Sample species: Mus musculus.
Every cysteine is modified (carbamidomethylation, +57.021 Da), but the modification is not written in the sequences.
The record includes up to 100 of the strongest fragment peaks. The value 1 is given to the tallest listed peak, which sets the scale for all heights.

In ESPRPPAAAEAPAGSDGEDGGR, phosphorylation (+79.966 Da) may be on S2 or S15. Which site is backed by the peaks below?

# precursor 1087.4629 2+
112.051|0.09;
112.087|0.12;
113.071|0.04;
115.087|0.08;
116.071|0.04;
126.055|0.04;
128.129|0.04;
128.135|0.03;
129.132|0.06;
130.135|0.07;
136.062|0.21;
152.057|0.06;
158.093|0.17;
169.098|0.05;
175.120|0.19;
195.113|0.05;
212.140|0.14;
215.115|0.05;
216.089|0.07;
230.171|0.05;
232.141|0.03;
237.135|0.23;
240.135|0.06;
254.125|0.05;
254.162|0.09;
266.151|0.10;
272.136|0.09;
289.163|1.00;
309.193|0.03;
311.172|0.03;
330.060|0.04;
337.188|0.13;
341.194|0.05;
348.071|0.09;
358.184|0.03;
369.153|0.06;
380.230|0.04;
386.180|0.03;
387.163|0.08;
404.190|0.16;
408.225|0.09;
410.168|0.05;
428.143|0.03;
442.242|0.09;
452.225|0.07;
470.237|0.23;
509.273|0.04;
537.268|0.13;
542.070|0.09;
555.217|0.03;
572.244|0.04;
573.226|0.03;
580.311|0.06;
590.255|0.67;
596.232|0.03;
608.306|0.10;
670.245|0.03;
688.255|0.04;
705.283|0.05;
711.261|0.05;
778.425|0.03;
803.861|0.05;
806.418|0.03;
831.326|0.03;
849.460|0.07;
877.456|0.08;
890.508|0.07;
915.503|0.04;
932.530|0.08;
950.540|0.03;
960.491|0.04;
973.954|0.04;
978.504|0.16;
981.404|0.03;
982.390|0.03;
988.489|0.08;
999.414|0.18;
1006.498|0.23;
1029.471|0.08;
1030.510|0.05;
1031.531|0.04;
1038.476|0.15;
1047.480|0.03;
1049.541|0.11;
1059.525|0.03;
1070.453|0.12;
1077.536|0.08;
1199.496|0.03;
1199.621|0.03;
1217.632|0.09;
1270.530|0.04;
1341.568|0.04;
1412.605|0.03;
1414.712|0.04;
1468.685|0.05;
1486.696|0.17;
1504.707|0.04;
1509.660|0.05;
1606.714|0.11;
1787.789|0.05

Supporting ion data: b4 at 470.237, b10 at 1006.498 and b11 at 1077.536. Fit: S15, not S2. It sits on S15: ESPRPPAAAEAPAGS(+79.97)DGEDGGR.

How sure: 0.99
Peak identities:
  112.087 imm. R-17
  158.093 y1-17
  169.098 int(PA)
  175.120 y1
  195.113 int(PP)
  215.115 y2-17
  232.141 y2
  240.135 int(PAA)
  254.162 int(PR)
  266.151 int(PPA)
  272.136 y3-17
  289.163 y3
  311.172 int(PAAA)
  337.188 int(PPAA)
  341.194 int(SPR)
  386.180 y4-18
  387.163 y4-17
  404.190 y4
  408.225 int(PPAAA)
  442.242 a4
  452.225 b4-18
  470.237 b4
  537.268 int(PPAAAE)
  572.244 y6-18
  573.226 y6-17
  590.255 y6
  688.255 y7-17
  705.283 y7
  778.425 a8
  803.861 y18-98(2+)
  806.418 b8
  831.326 y9-98
  849.460 a9
  877.456 b9
  973.954 y21-98(2+)
  978.504 a10
  988.489 b10-18
  999.414 y11-98
  1006.498 b10
  1038.476 precursor-98(2+)
  1049.541 a11
  1059.525 b11-18
  1070.453 y12-98
  1077.536 b11
  1199.496 y13-98
  1270.530 y14-98
  1341.568 y15-98
  1412.605 y16-98
  1486.696 b16-98
  1509.660 y17-98
  1606.714 y18-98
  1787.789 b19-98